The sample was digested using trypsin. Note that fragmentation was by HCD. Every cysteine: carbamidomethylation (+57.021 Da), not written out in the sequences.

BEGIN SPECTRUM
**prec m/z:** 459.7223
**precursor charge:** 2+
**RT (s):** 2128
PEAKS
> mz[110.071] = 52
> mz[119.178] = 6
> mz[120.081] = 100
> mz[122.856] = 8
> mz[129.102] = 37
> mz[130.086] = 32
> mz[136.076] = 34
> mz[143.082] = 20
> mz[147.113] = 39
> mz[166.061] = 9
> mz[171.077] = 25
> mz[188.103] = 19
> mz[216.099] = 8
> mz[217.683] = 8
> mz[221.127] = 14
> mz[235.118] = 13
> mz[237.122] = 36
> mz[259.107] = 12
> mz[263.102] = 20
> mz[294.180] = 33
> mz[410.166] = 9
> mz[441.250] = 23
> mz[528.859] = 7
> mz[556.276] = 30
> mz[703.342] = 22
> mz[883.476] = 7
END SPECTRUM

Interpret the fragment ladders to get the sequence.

With m/z 459.7223 and charge 2+, the precursor has a neutral mass of 917.430 Da.

Start at 19.018 (water plus a proton) and follow the y series from the C-terminus:
y1 147.113: +128.095 = K
y2 294.180: +147.067 = F
y3 441.250: +147.070 = F
y4 556.276: +115.026 = D
y5 703.342: +147.066 = F
From the end of the y ladder to the whole peptide (MH+): 215.10 = a gap that could be N + T, or Q + S

Combined: [215.10 Da]FDFFK. These steps give only the mass of each gap.

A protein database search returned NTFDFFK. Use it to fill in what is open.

The gap of 215.10 is NT, calculated 215.091.
Total: 917.428 Da calculated, 917.430 Da from the precursor.

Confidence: confident
Assignments: 120.081 = Imm-F, 129.102 = y1-H2O, 130.086 = y1-NH3, 147.113 = y1, 188.103 = a2, 216.099 = b2, 263.102 = FD internal, 294.180 = y2, 441.250 = y3, 556.276 = y4, 703.342 = y5